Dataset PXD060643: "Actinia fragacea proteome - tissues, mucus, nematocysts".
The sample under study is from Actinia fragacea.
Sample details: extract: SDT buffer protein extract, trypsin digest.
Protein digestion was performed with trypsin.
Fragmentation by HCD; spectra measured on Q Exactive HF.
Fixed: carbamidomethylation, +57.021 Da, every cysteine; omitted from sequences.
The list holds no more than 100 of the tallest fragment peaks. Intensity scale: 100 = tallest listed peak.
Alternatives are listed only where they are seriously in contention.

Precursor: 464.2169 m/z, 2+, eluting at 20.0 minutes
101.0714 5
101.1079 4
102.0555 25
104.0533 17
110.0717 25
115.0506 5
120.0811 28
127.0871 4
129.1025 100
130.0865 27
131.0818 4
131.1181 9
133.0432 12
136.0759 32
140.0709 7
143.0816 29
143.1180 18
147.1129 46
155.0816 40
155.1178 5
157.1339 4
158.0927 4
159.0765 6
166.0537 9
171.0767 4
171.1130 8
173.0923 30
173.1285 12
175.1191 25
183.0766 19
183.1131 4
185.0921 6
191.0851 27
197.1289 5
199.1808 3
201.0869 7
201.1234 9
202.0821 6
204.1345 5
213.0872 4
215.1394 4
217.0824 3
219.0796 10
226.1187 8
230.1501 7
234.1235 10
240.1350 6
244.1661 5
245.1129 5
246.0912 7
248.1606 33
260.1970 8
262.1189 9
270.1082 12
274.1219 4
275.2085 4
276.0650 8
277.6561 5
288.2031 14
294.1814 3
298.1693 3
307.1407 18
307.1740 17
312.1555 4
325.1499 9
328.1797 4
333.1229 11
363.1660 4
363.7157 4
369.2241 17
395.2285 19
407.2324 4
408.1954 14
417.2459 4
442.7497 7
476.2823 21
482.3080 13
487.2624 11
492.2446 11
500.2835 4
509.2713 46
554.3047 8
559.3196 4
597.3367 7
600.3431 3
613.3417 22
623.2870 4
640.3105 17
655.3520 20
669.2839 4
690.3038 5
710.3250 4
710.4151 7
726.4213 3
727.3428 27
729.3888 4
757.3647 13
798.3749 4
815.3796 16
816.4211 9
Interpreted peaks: y1-H2O at 129.1025 | y1 at 147.1129 | y4 at 509.2713 | y2 at 248.1606 | a2 at 173.0923 | imm. F at 120.0811 | y1-NH3 at 130.0865 | y6 at 727.3428 | a1 at 102.0555 | y3 at 395.2285 | b2-H2O at 183.0766 | y5 at 640.3105 | imm. M at 104.0533 | b3-H2O at 270.1082 | y4-NH3 at 492.2446 | int SMN at 333.1229 | b2 at 201.0869 | y2-H2O at 230.1501 | int NFT at 363.1660 | imm. K at 101.1079 | y5-NH3 at 623.2870 | y7 at 798.3749
Match: EASMNFTK, near certain, 99%
Modified residues: none; Bond coverage: 7 of 7; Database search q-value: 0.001; Protein: Sorting nexin-5-like (LOC116303291, A0A6P8IP58); Protein positions: 186-193